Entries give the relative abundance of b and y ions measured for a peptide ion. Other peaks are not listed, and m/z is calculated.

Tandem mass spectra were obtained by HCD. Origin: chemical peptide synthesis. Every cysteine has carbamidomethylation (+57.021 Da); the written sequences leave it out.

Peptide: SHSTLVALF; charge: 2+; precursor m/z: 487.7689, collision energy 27
166.09	74	y1
225.10	3	b2
279.17	19	y2
312.13	2	b3
313.17	2	b6++
348.69	9	b7++
350.21	1	y3
405.23	2	b8++
413.18	3	b4
526.26	14	b5
625.33	30	b6
696.37	100	b7
809.45	26	b8

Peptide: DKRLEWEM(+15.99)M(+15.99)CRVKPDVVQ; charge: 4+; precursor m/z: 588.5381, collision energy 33
147.08	100	y1
200.62	1	b3++
244.13	2	b2
246.14	16	y2
257.16	1	b4++
321.68	2	b5++
392.73	1	y7++
400.23	2	b3
414.72	2	b6++
479.24	4	b7++
523.23	2	b11+++
552.76	2	b8++
556.25	1	b12+++
557.29	2	y5
598.95	2	b13+++
626.28	2	b9++
631.30	3	b14+++
642.36	4	b5
669.65	10	b15+++
697.83	1	y11++
702.67	9	b16+++
703.34	9	y16+++
735.69	2	b17+++
784.34	1	b11++
828.44	1	b6
897.93	2	b13++
957.48	1	b7
1003.97	2	b15++
1053.50	1	b16++
1054.51	1	y16++

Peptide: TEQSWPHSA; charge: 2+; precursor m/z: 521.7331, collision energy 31
177.09	4	y2
231.10	49	b2
299.14	3	y5++
314.15	23	y3
359.16	8	b3
406.69	3	y7++
411.20	100	y4
446.19	6	b4
597.28	12	y5
684.31	26	y6
812.37	23	y7

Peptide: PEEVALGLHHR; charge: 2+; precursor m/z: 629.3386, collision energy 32
175.12	100	y1
227.10	52	b2
312.18	15	y2
356.15	76	b3
449.24	11	y3
455.21	13	b4
526.25	12	b5
619.34	61	y5
732.43	50	y6
803.46	77	y7
902.53	23	y8
1031.57	33	y9
1160.62	11	y10

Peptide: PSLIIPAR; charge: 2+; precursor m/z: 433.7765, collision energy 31
175.12	39	y1
185.09	41	b2
298.18	28	b3
343.21	47	y3
411.26	8	b4
456.29	57	y4
569.38	82	y5
682.46	63	y6
769.49	100	y7

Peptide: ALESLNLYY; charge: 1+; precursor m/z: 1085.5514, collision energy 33
185.13	87	b2
314.17	47	b3
345.14	47	y2
401.20	72	b4
458.23	4	y3
514.29	27	b5
628.33	64	b6
741.41	100	b7
904.48	9	b8

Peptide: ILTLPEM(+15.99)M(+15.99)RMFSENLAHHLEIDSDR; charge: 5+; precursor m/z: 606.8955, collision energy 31
175.12	13	y1
227.18	39	b2
328.22	15	b3
377.18	16	y3
492.20	9	y4
492.74	21	y8++
561.27	14	y9++
596.79	19	y10++
605.29	9	y5
653.33	7	y11++
710.35	17	y12++
734.33	15	y6
831.70	11	y20+++
847.42	19	y7
864.05	100	y21+++
984.47	14	y8

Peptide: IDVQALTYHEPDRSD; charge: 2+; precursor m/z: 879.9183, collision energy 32
229.12	33	b2
377.18	26	y3
527.28	28	b5
589.26	87	y5
652.30	27	y11++
718.30	45	y6
765.86	50	y13++
823.38	26	y14++
855.36	52	y7
1119.47	100	y9
1232.55	57	y10
1303.59	55	y11

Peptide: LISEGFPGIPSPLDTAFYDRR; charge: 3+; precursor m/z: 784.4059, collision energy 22
166.11	1	y2++
227.18	10	b2
314.21	3	b3
331.22	1	y2
443.25	2	b4
464.74	1	y7++
500.27	2	b5
627.32	1	y10++
647.34	13	b6
719.36	17	y12++
744.39	1	b7
775.90	2	y13++
801.41	1	b8
804.41	5	y14++
852.94	100	y15++
914.50	3	b9
926.47	6	y16++
928.46	1	y7
954.98	14	y17++
1019.51	4	y18++
1063.02	24	y19++
1119.56	1	y20++

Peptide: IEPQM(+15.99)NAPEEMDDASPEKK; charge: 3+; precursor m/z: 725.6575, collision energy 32
147.11	18	y1
243.13	81	b2
251.16	3	y4++
275.21	37	y2
330.19	8	y6++
387.70	9	y7++
445.22	15	y8++
501.30	63	y4
510.74	25	y9++
575.26	9	y10++
588.34	40	y5
659.37	45	y6
688.31	71	y12++
723.82	17	y13++
729.32	4	b6
774.40	42	y7
800.36	12	b7
854.36	29	y15++
889.43	72	y8
918.39	10	y16++
966.92	100	y17++
1020.47	39	y9
1149.51	19	y10
1278.55	8	y11
1375.60	45	y12
1446.64	5	y13
1560.68	5	y14